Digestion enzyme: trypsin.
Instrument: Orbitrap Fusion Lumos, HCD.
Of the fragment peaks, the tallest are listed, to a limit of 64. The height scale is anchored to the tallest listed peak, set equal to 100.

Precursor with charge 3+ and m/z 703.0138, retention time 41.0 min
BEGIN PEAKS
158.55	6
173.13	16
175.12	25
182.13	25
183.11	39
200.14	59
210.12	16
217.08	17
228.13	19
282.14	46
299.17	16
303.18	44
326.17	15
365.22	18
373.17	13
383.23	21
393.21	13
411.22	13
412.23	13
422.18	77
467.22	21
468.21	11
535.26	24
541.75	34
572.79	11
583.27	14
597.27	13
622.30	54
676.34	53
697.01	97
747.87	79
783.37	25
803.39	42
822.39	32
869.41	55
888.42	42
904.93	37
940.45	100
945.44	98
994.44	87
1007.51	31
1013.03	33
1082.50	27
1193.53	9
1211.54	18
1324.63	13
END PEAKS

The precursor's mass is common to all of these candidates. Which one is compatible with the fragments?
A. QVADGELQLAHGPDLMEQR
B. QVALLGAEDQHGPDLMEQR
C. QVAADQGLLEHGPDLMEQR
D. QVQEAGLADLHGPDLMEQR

(C)
Matched fragment ions of the b and y series: 11 for A, 11 for B, 15 for C and 10 for D.

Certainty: near certain, 99%
Labelled peaks:
* 175.12 = y1
* 200.14 = a2
* 210.12 = b2-H2O
* 228.13 = b2
* 282.14 = b3-NH3
* 299.17 = b3
* 303.18 = y2
* 326.17 = int(PDL)
* 467.22 = b5-H2O
* 468.21 = b5-NH3
* 541.75 = y9 2+
* 572.79 = b11-H2O 2+
* 597.27 = y10-H2O 2+
* 676.34 = y5
* 697.01 = p-H2O 3+
* 747.87 = y13 2+
* 803.39 = y14-NH3 2+
* 869.41 = y15 2+
* 888.42 = y7
* 904.93 = y16 2+
* 940.45 = y17 2+
* 945.44 = y8
* 1007.51 = b10-H2O
* 1082.50 = y9
* 1193.53 = y10-H2O
* 1211.54 = y10
* 1324.63 = y11